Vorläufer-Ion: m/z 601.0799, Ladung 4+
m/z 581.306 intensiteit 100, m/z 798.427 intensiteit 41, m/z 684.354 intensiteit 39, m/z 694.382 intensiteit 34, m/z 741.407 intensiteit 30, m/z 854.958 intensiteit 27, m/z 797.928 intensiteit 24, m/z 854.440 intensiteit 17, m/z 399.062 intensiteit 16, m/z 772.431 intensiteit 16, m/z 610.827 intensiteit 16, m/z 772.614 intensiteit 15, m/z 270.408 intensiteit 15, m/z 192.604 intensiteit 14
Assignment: IRDLKDPHSSAFLNLIGYVSR - high
Modifications: none
Chemical formula: C108H173N31O31
Mass error: -0.4 ppm
Bond coverage: 5 of 20
From protein: Biliverdin reductase A (Blvra, Q9CY64)
Residues: 24-44
Residues the ladder does not order: I1-A11, L13-N14, G17-R21
Explained peaks:
581.306  y5+
694.382  y6+ +I
610.827  b11++
684.354  b12++ +F
797.928  b14++ +LN
798.427  b14++ iso1

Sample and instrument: The sample comes from Mus musculus. Proteins were cut into peptides with trypsin. Data were collected with HCD fragmentation on Orbitrap Exploris 480.